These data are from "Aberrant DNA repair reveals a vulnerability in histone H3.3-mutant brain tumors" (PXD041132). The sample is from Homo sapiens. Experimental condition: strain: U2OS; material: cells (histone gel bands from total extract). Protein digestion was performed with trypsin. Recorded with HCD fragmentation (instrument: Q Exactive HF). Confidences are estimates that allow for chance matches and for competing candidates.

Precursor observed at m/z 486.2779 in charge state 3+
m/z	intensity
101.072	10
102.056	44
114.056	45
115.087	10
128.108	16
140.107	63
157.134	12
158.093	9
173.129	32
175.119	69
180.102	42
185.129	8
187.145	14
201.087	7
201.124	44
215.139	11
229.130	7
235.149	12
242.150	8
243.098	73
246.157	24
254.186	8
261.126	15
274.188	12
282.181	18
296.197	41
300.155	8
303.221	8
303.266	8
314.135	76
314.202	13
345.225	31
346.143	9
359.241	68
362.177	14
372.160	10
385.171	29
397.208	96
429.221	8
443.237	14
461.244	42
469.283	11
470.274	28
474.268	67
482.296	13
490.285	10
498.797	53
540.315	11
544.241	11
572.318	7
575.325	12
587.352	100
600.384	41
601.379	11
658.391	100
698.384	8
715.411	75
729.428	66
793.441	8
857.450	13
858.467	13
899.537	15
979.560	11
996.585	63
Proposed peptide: VTIM[+15.9949]PK[+56.0262]DIQLAR
Certainty: 90%
Alternatives: none close
Precursor error: -0.0 ppm
Share of listed intensity explained: 45%
Backbone bonds with an ion: 9 of 11
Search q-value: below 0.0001
Interpreted peaks: 101.072: immonium Q; 158.093: y1-NH3; 173.129: a2; 175.119: y1; 201.124: b2; 229.130: y2-NH3; 246.157: y2; 296.197: b3-H2O; 359.241: y3; 362.177: internal-TIM[+15.9949]; 397.208: internal-PK[+56.0262]D; 443.237: b4-H2O; 461.244: b4; 470.274: y4-NH3; 490.285: y8-NH3++; 498.797: y8++; 540.315: y9-CH4SO++; 544.241: internal-M[+15.9949]PK[+56.0262]D; 572.318: y9++; 600.384: y5; 698.384: y6-NH3; 715.411: y6; 793.441: b7-CH4SO; 857.450: b7; 899.537: y7; 979.560: y8-NH3; 996.585: y8